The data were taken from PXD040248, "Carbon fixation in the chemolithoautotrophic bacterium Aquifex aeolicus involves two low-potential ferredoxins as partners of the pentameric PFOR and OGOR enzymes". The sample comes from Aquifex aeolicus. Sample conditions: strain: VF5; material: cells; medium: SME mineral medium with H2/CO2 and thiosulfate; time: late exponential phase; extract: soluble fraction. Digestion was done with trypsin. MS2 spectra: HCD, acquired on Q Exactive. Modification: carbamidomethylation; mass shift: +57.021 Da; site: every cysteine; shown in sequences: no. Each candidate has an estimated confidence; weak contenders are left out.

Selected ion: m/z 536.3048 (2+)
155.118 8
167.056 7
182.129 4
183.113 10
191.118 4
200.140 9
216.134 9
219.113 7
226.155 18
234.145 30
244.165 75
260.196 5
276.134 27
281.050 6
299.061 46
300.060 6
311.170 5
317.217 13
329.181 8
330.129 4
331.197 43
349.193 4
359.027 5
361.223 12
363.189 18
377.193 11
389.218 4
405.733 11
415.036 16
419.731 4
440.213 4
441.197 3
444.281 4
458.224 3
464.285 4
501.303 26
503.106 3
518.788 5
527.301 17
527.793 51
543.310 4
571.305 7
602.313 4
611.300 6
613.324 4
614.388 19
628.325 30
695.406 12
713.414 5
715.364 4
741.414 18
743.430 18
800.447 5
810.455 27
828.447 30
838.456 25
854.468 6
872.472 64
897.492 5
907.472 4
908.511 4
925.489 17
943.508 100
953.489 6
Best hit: KAEELGISPK
Match confidence: almost certain
Calculated mass: 1070.5972 Da
Precursor error: -2.0 ppm
Matched intensity: 61%
Backbone bonds with an ion: 8 of 9
Protein: Methionine--tRNA ligase (metG, O67298)
Location: 61-70
Species: Aquifex aeolicus
Order taken from the database: P9-K10
Marked peaks:
943.51,y9+
244.17,y2+
872.47,y8+
527.79,prec-NH3++
331.20,y3+
828.45,b8+
628.33,b6+
501.30,y5+
614.39,y6+
743.43,y7+
226.16,y2-H2O+
741.41,b7+
527.30,prec-H2O++
183.11,b2-NH3+
200.14,b2+
329.18,b3+
571.31,b5+
854.47,y8-H2O+
611.30,b6-NH3+
713.41,a7+
800.45,a8+
311.17,b3-H2O+
182.13,b2-H2O+
330.13,internal-AEE
440.21,b4-H2O+
543.31,a5+
444.28,y4+
458.22,b4+
441.20,b4-NH3+
Probably co-isolated: YGRPPGPISK, 2+, precursor 536.30. Ions: y2+ 234.15, b3+ 377.19, y7+ 695.41, b8+ 838.46, b9+ 925.49